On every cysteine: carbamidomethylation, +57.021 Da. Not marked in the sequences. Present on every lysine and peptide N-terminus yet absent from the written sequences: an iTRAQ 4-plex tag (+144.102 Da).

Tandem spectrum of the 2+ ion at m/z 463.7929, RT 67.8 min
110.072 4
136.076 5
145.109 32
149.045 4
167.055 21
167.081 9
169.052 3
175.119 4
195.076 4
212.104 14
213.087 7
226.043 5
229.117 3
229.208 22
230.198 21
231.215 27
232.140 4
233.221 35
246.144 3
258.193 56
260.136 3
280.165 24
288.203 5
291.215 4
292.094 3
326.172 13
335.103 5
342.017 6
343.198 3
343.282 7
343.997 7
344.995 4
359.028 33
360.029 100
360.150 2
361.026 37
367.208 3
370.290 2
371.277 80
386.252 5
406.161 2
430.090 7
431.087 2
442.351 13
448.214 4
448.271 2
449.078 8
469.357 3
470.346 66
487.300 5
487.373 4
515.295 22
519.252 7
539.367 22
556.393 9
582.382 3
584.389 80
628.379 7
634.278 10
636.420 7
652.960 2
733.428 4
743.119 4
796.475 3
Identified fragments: 145.109 whole tag | 229.117 y_2-NH3 | 230.198 a_1 | 246.144 y_2 | 258.193 b_1 | 326.172 y_3-NH3 | 343.198 y_3 | 343.282 a_2 | 371.277 b_2 | 442.351 a_3 | 470.346 b_3 | 556.393 a_4 | 584.389 b_4
Plausible peptides: {"IIVNPNL": "95%"}
Monoisotopic mass: 925.5719 Da | Intensity explained: 41% | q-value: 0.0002 | Protein match: (R,R)-butanediol dehydrogenase (budC, Q5FA46) | Location: 348-354 | Taxon: Neisseria gonorrhoeae | Precursor neutral mass: 925.571 Da | Order not shown by the fragments: N6-L7

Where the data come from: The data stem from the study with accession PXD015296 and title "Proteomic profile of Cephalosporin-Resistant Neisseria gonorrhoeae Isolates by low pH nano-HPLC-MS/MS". The sample under study is from Neisseria gonorrhoeae. Experimental condition: material: cells; medium: GC agar; time: 20 h growth; extract: whole-cell lysate, tryptic peptides; itraq channels: reference strain ATCC 49226 (114) and three cephalosporin-resistant clinical isolates (115, 116, 117). The proteins underwent trypsin digestion. Instrument of acquisition: Q Exactive.